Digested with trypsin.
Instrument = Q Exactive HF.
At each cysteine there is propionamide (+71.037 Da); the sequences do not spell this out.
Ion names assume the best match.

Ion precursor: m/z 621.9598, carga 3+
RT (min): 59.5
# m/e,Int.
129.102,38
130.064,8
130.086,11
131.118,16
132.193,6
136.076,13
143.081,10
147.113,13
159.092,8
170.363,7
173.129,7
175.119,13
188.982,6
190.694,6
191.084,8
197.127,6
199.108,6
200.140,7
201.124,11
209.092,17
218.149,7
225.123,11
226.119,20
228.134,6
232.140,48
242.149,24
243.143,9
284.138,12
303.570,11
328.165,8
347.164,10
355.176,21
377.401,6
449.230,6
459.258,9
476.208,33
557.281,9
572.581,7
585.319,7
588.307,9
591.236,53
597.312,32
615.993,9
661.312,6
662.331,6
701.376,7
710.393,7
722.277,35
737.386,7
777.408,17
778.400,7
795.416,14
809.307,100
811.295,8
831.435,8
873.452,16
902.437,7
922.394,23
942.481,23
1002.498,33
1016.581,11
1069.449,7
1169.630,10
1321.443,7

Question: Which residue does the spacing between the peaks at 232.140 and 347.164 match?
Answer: Spacing 115.024 -> aspartate (D), residue mass 115.027.

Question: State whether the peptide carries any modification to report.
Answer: Modifications to report: none.

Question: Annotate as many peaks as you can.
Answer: 175.119: y(1), 232.140: y(2), 347.164: y(3), 476.208: y(4), 591.236: y(5), 722.277: y(6), 809.307: y(7), 922.394: y(8), 1069.449: y(9), 243.143: b(2), 597.312: b(5), 795.416: b(7), 942.481: b(8), 226.119: b(2)-NH3, 777.408: b(7)-H2O, 173.129: int LS-CO, 199.108: int PT, 201.124: int LS, 284.138: int PW, 355.176: int PWA, 459.258: int PTFL, 159.092: Imm-W

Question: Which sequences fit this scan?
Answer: NKPWAPTFLSMDEDGR
How sure: 98%

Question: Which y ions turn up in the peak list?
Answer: y1, y2, y3, y4, y5, y6, y7, y8 and y9.